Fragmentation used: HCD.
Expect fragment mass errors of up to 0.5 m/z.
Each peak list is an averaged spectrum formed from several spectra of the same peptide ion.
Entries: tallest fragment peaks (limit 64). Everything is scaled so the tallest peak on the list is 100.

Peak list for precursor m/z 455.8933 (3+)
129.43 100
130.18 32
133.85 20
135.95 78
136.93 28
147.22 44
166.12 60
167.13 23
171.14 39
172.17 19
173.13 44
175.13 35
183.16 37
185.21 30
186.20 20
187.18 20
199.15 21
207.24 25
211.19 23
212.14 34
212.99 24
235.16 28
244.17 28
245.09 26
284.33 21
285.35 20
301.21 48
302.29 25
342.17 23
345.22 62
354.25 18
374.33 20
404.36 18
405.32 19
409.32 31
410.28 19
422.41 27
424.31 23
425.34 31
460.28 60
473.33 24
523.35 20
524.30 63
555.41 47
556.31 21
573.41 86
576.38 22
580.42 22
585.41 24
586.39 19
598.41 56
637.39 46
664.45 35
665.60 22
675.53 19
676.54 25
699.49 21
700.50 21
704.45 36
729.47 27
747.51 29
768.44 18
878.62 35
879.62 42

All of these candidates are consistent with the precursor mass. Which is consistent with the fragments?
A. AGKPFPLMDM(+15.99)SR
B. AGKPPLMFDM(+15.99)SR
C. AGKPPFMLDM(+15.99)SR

Selected: C, AGKPPFMLDM(+15.99)SR. Tally of matched b and y ions: 8 for A, 6 for B and 10 for C.

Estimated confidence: 99%
Fragment assignments: 129.43 [b3²⁺], 524.30 [y4], 598.41 [b6], 555.41 [y9²⁺], 637.39 [y5], 175.13 [y1], 409.32 [y3], 244.17 [y2-H2O], 729.47 [b7], 580.42 [b6-H2O], 768.44 [y6], 354.25 [b4]